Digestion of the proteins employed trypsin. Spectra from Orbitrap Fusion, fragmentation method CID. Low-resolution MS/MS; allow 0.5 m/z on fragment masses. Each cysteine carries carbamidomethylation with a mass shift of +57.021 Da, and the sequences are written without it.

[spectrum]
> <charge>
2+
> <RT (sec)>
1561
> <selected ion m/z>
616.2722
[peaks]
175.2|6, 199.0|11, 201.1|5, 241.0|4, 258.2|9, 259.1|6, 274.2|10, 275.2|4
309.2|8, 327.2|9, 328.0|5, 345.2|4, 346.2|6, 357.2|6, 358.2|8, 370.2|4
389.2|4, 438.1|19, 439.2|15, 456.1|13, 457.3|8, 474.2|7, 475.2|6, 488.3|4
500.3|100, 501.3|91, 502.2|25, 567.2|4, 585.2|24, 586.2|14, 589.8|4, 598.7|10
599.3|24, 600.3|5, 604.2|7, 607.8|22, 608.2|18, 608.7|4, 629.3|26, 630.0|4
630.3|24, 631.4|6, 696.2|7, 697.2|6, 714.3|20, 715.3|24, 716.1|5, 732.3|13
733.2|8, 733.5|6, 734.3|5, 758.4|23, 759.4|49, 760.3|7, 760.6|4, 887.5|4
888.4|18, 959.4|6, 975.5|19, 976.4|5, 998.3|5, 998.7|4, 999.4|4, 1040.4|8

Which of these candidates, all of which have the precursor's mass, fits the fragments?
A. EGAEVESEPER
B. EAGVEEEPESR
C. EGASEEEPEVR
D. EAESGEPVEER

EGASEEEPEVR (C). In terms of matched b and y ions, the counts are 3 for A, 7 for B, 10 for C and 5 for D.

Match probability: 99%
Interpreted peaks: 175.2 y1 | 258.2 b3 | 274.2 y2 | 327.2 b4-18 | 345.2 b4 | 456.1 b5-18 | 474.2 b5 | 500.3 y4 | 585.2 b6-18 | 608.2 prec-17^2+ | 629.3 y5 | 714.3 b7-18 | 732.3 b7 | 733.2 b7 iso1 | 758.4 y6 | 887.5 y7